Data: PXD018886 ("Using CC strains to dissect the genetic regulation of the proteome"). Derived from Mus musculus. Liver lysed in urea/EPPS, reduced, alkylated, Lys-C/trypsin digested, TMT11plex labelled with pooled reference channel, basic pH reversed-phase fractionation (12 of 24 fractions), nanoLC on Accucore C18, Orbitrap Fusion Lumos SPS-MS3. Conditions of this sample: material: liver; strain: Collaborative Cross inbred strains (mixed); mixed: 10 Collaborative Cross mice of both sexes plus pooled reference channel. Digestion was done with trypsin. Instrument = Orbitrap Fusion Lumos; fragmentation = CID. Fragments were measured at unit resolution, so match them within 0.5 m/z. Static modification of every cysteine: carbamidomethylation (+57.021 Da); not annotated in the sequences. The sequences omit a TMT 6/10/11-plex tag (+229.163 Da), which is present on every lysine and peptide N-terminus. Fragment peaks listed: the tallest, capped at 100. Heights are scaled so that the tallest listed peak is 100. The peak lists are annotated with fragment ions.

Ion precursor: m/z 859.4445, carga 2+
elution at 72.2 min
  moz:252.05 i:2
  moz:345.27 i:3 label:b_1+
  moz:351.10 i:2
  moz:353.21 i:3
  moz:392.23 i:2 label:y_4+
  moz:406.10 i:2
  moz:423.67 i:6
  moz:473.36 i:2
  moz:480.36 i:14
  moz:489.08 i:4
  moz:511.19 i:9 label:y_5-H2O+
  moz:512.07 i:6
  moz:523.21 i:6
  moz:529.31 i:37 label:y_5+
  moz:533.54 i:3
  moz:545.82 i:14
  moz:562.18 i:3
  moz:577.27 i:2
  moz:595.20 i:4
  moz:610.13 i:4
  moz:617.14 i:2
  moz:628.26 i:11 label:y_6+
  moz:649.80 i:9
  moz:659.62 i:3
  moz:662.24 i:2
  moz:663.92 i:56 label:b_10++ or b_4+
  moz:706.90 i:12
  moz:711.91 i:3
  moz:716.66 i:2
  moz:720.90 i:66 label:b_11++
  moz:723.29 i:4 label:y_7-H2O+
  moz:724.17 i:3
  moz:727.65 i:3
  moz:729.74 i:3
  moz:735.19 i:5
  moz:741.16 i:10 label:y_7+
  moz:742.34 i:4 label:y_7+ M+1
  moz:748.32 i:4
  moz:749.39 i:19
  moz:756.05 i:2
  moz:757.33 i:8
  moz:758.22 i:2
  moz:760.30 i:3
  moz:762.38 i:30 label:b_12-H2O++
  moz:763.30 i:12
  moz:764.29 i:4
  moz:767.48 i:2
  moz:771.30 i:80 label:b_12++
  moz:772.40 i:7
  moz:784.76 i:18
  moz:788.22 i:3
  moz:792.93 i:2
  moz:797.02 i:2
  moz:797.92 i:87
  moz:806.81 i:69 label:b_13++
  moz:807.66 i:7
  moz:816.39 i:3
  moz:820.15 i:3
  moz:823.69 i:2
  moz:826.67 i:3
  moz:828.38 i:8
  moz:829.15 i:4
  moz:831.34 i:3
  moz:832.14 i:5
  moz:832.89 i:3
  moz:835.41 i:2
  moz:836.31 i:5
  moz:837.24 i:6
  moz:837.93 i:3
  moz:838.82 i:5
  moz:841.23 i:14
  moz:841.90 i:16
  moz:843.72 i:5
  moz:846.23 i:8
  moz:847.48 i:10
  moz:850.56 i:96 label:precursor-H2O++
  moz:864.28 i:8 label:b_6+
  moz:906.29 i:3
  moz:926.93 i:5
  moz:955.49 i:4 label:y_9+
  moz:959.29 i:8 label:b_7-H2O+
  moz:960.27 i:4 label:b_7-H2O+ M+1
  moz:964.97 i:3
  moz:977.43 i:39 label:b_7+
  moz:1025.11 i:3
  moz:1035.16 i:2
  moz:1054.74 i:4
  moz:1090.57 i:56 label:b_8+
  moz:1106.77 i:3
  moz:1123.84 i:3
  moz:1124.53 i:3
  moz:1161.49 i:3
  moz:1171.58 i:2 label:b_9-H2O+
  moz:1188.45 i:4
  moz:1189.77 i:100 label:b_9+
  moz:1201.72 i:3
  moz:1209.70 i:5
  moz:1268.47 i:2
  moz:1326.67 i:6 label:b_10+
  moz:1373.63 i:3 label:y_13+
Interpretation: DMGMVTILVHNTAS (prob. 0.99)
Chemical formula: C70[13C]4H125N18[15N]O23S2
Mass error: +0.2 ppm
Intensity explained: 61%
Cleavages seen: 10 of 13
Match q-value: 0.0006
Source protein: Bifunctional epoxide hydrolase 2 (Ephx2, P34914)
Organism: Mus musculus
Precursor neutral mass: 1716.874 Da